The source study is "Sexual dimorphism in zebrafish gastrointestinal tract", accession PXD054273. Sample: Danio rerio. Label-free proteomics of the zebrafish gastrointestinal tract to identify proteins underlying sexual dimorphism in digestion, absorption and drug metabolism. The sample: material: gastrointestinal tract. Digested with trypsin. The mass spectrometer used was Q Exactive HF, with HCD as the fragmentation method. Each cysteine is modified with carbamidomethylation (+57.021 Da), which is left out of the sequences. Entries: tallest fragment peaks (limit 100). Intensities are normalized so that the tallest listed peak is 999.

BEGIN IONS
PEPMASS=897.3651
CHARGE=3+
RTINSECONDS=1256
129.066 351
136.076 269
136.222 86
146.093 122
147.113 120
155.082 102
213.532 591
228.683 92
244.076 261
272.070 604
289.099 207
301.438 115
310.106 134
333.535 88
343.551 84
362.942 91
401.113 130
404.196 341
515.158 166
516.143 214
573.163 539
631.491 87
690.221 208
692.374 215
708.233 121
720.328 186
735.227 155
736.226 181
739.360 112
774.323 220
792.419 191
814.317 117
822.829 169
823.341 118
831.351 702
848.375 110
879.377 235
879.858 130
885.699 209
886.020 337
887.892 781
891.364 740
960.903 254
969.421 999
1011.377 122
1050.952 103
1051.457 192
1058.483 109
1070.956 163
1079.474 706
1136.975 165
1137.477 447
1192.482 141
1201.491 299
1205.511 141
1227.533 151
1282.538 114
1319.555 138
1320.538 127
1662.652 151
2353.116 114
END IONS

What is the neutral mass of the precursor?
2689.073 Da; that is (m/z − 1.00728) times 3.

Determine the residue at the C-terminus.
That is lysine (K).

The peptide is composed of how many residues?
A total of 21 residues.

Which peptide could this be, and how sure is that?
QCEDGYYLNNNNNENQCRPCK - 99%

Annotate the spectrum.
969.42 y15^2
887.89 y14^2
891.36 parent-H2O^3
1079.47 y17^2
831.35 y13^2
272.07 b2-NH3
573.16 b5-NH3
404.20 y3
1201.49 y19^2
136.08 Imm-Y
960.90 y15-NH3^2
879.38 y14-NH3^2
774.32 y12^2
516.14 b4-NH3
289.10 b2
1051.46 y16^2 13C
720.33 y5
736.23 b6-NH3
822.83 y13-NH3^2
515.16 b4-H2O
1136.98 y18^2
1070.96 y17-NH3^2
735.23 b6-H2O
1205.51 y9
1192.48 b19^2
1319.56 y10
401.11 b3-NH3
1011.38 b8-H2O
147.11 y1
848.38 y6
1050.95 y16^2

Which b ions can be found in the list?
b2 and b19.